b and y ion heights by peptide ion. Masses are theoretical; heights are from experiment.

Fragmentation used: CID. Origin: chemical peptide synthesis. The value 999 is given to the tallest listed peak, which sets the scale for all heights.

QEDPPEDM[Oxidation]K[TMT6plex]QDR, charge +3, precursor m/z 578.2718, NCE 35
(175.119,20) y1
(258.108,20) b2
(290.146,10) y2
(373.135,20) b3
(388.235,30) y4^2+
(418.204,10) y3
(461.753,170) y5^2+
(470.188,10) b4
(519.266,170) y6^2+
(567.241,30) b5
(583.787,20) y7^2+
(632.314,320) y8^2+
(680.840,999) y9^2+
(738.354,200) y10^2+
(779.848,20) b11^2+

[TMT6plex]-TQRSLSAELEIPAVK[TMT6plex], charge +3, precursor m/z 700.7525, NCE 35
(322.221,60) y4^2+
(376.276,80) y1
(378.763,10) y5^2+
(475.344,70) y2
(487.285,20) b7^2+
(546.381,60) y3
(551.806,120) b8^2+
(608.348,100) b9^2+
(643.434,699) y4
(672.870,999) b10^2+
(729.412,729) b11^2+
(756.518,50) y5
(777.938,20) b12^2+
(813.457,40) b13^2+
(862.991,40) b14^2+
(885.561,30) y6
(973.563,50) b7
(998.645,10) y7
(1102.605,20) b8
(1344.732,40) b10
(1457.816,40) b11

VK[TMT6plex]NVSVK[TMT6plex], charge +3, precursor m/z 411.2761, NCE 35
(281.692,30) y3^2+
(286.192,130) b3^2+
(331.226,30) y4^2+
(335.726,629) b4^2+
(376.276,360) y1
(379.242,320) b5^2+
(388.247,60) y5^2+
(428.776,140) b6^2+
(457.334,90) b2
(475.344,250) y2
(562.376,999) y3
(566.876,10) y6^2+
(571.377,140) b3
(670.445,20) b4

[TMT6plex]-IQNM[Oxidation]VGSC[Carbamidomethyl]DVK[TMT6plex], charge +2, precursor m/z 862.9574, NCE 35
(376.276,10) y1
(475.344,60) y2
(831.460,999) b5
(894.455,20) y6
(1250.571,30) b9

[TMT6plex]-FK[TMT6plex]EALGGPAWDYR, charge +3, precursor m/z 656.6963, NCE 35
(338.182,300) y2
(377.239,10) b1
(432.273,50) b3^2+
(453.209,10) y3
(467.792,80) b4^2+
(524.334,70) b5^2+
(552.845,50) b6^2+
(581.355,80) b7^2+
(617.796,20) y11^2+
(629.882,40) b8^2+
(639.289,20) y4
(665.400,30) b9^2+
(758.440,20) b10^2+
(796.425,20) y12^2+
(807.378,30) y6
(815.953,999) b11^2+
(864.400,20) y7
(897.485,30) b12^2+
(921.421,30) y8
(1034.505,20) y9
(1047.660,10) b5
(1105.542,20) y10
(1161.703,10) b7

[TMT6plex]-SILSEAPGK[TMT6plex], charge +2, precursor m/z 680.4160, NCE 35
(301.197,50) y4^2+
(317.202,180) b1
(376.276,350) y1
(430.286,290) b2
(433.297,100) y2
(522.319,20) y8^2+
(530.350,999) y3
(543.370,370) b3
(601.387,539) y4
(630.402,210) b4
(730.430,140) y5
(759.445,559) b5
(817.462,470) y6
(830.482,749) b6
(927.535,30) b7
(930.546,360) y7
(984.556,190) b8
(1043.630,150) y8

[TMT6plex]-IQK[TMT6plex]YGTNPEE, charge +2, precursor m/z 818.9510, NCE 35
(343.254,80) b1
(374.156,120) y3
(471.313,60) b2
(488.199,30) y4
(524.831,70) b5^2+
(575.355,150) b6^2+
(583.798,50) y8^2+
(632.377,999) b7^2+
(646.268,10) y6
(680.903,120) b8^2+
(745.424,659) b9^2+
(828.571,70) b3
(991.634,100) b4
(1048.656,50) b5
(1149.703,100) b6
(1166.589,70) y8
(1263.746,300) b7
(1294.648,70) y9

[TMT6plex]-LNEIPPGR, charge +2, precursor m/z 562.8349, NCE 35
(175.119,80) y1
(232.140,40) y2
(270.169,40) y5^2+
(329.193,50) y3
(334.690,30) y6^2+
(343.254,170) b1
(391.711,40) y7^2+
(426.246,569) y4
(457.297,200) b2
(539.330,659) y5
(586.340,979) b3
(668.373,170) y6
(699.424,999) b4
(782.416,330) y7
(796.477,40) b5
(893.529,30) b6
(950.551,120) b7

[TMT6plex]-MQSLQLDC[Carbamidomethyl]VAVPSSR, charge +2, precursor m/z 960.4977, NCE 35
(361.211,135) b1
(446.236,610) y4
(489.269,186) b2
(545.304,119) y5
(576.301,169) b3
(616.341,152) y6
(672.851,17) y12^2+
(689.385,186) b4
(715.410,152) y7
(716.367,34) y13^2+
(817.444,339) b5
(875.440,999) y8
(930.528,237) b6
(990.467,169) y9
(1045.555,863) b7
(1103.551,186) y10
(1205.586,102) b8
(1231.610,152) y11
(1304.654,152) b9
(1344.694,102) y12
(1375.691,339) b10
(1431.726,186) y13
(1474.760,610) b11
(1559.785,152) y14
(1745.876,68) b14

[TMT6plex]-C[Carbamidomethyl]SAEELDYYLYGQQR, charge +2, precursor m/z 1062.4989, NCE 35
(390.201,80) b1
(477.233,90) b2
(488.258,80) y4
(548.270,70) b3
(603.283,20) y9^2+
(651.321,80) y5
(677.313,210) b4
(764.405,110) y6
(806.355,250) b5
(824.386,10) y13^2+
(919.439,160) b6
(927.468,90) y7
(1034.466,949) b7
(1090.532,999) y8
(1197.530,180) b8
(1205.559,190) y9
(1318.643,210) y10
(1360.593,190) b9
(1447.685,170) y11
(1473.677,320) b10
(1576.728,80) y12
(1636.740,120) b11
(1647.765,50) y13
(1693.762,20) b12
(1734.797,120) y14
(1821.820,30) b13
(1949.879,50) b14

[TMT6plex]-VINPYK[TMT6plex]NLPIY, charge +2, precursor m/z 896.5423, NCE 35
(329.239,70) b1
(392.218,30) y3
(442.323,80) b2
(556.366,130) b3
(587.373,100) b6^2+
(618.863,10) y8^2+
(644.395,609) b7^2+
(653.418,10) b4
(700.937,999) b8^2+
(732.427,20) y10^2+
(749.463,90) b9^2+
(806.005,340) b10^2+
(816.482,30) b5
(976.603,30) y6
(1139.666,10) y7
(1173.740,30) b6
(1236.719,150) y8
(1287.782,50) b7
(1350.762,90) y9
(1400.867,120) b8
(1463.846,70) y10

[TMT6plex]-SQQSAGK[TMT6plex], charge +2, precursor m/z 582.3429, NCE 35
(317.202,94) b1
(360.216,12) y5^2+
(376.276,94) y1
(424.245,7) y6^2+
(433.297,168) y2
(445.261,118) b2
(504.334,139) y3
(573.319,999) b3
(591.366,240) y4
(660.351,96) b4
(719.425,173) y5
(731.389,106) b5
(788.410,79) b6
(847.484,103) y6

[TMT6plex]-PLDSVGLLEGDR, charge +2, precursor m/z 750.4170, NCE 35
(347.167,130) y3
(440.307,80) b2
(476.210,30) y4
(555.334,999) b3
(589.294,40) y5
(642.366,80) b4
(702.378,30) y6
(759.400,80) y7
(798.456,120) b6
(858.468,50) y8
(911.540,180) b7
(945.500,949) y9
(1024.624,130) b8
(1060.527,90) y10
(1153.667,190) b9
(1173.611,30) y11
(1210.688,10) b10
(1325.715,250) b11